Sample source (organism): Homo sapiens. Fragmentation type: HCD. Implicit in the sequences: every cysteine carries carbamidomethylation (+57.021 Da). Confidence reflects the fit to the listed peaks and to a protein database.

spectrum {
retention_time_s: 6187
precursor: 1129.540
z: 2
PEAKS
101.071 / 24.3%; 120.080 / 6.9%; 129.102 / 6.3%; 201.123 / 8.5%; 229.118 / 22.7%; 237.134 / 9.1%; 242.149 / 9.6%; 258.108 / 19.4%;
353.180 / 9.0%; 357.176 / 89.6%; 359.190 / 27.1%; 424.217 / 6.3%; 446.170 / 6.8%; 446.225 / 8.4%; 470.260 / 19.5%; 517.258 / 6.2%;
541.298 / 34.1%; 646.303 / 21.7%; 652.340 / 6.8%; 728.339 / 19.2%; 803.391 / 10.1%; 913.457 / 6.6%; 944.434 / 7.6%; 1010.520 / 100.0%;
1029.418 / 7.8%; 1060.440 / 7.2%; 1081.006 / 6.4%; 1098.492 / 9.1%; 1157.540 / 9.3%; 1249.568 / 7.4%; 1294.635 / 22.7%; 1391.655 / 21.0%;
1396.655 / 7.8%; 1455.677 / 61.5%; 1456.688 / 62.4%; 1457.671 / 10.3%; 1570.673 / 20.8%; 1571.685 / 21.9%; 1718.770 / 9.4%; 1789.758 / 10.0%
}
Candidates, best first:
1. VEQIAFDPSNM(ox)PPGIEASPDK, confident
Elemental formula: C98H152N24O35S | Backbone bonds with an ion: 12 of 20 | From protein: Catalase (CAT, P04040) | Protein positions: 329-349 | Observed mass: 2257.065 Da | Order taken from the database: V1-E2, F6-D7, P8-N10, P13-I15, P19-K21
Annotated peaks: 1010.520 y(10) | 357.176 b(3) | 1456.688 y(14) M+1 | 1455.677 y(14) | 541.298 b(5) | 359.190 y(3) | 101.071 imm. Q | 229.118 b(2) | 646.303 y(6) | 470.260 b(4) | 258.108 int. EQ | 728.339 y(14)²⁺ | 803.391 b(7) | 242.149 int. QI | 1157.540 y(11) | 201.123 a(2) | 446.225 y(4) | 120.080 imm. F | 446.170 int. PSNM(ox) | 913.457 y(9) | 129.102 y(1)-H2O | 517.258 y(5)